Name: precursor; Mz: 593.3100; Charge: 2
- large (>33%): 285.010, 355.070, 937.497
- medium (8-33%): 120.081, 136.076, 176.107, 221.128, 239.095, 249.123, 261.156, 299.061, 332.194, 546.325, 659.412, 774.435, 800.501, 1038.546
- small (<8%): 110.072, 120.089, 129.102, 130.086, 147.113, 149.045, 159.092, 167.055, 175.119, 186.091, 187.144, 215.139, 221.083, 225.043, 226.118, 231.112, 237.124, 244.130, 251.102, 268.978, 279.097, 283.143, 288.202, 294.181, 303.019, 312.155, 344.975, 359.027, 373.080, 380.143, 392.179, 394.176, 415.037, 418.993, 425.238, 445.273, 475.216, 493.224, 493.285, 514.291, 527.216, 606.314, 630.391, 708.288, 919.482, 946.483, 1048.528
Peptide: FTYDITLANK (confident)
Molecular formula: C55H84N12O17; Calculated mass: 1184.6077 Da; Precursor error: -1.9 ppm; Intensity explained: 45%; Organism: Homo sapiens; Precursor neutral mass: 1184.605 Da
Assigned peaks: 937.50 y8, 221.13 a2, 120.08 imm(F), 136.08 imm(Y), 774.44 y7, 546.33 y5, 249.12 b2, 659.41 y6, 1038.55 y9, 332.19 y3, 261.16 y2, 129.10 y1-H2O, 445.27 y4, 231.11 b2-H2O, 279.10 int. YD, 147.11 y1, 380.14 int. TYD, 215.14 int. IT, 244.13 y2-NH3, 394.18 b3-H2O, 130.09 y1-NH3, 187.14 int. IT-CO, 527.22 b4, 919.48 y8-H2O, 251.10 int. YD-CO, 392.18 int. YDI

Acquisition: The sample was prepared from Homo sapiens. Peptides were fragmented with HCD.